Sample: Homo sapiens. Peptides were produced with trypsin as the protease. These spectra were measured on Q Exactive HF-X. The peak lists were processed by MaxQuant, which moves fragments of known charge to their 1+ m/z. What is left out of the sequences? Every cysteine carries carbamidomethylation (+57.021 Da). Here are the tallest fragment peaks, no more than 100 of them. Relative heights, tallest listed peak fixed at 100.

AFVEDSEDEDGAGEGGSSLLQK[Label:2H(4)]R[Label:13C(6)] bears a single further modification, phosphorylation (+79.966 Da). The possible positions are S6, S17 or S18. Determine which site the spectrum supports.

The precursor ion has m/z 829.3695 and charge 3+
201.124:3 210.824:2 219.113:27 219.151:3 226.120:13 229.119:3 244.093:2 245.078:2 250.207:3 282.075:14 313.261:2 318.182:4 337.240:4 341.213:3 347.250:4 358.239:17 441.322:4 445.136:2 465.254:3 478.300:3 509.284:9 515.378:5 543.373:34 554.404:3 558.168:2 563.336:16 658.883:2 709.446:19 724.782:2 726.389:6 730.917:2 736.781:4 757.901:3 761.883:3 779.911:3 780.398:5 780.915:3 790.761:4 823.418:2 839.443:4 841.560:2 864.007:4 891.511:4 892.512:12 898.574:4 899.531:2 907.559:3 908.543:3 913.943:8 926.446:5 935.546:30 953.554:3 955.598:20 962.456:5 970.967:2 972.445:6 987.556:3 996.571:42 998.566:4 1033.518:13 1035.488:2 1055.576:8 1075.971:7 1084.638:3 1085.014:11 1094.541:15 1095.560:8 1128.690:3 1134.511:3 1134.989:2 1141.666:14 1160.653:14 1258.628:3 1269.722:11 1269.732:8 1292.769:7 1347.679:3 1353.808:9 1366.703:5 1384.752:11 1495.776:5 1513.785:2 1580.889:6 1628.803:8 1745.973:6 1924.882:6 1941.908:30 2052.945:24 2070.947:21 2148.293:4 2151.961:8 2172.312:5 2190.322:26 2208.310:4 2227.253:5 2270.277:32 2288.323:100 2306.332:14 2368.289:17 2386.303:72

The answer is S6, corresponding to AFVEDS[Phospho]EDEDGAGEGGSSLLQK[Label:2H(4)]R[Label:13C(6)]. Ion evidence (y9 at 955.598, y11 at 1141.666 and y14 at 1384.752) fits S6, not S17. When tested against y9 at 955.598, y11 at 1141.666 and y14 at 1384.752, the placement at S6 holds and the placement at S18 does not.

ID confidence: 99%
Fragment annotation: 313.261 -> y2 | 441.322 -> y3 | 554.404 -> y4 | 841.560 -> y7 | 898.574 -> y8 | 955.598 -> y9 | 478.300 -> y9^2 | 1084.638 -> y10 | 1141.666 -> y11 | 1269.722 -> y13 | 1384.752 -> y14 | 1513.785 -> y15 | 1628.803 -> y16 | 1924.882 -> y18 | 1134.511 -> y21^2 | 219.113 -> b2 | 318.182 -> b3 | 1495.776 -> y15-H2O | 913.943 -> y18-H3PO4^2 | 1941.908 -> y19-H3PO4 | 2070.947 -> y20-H3PO4 | 1075.971 -> y20-H2O^2 | 244.093 -> int. DGA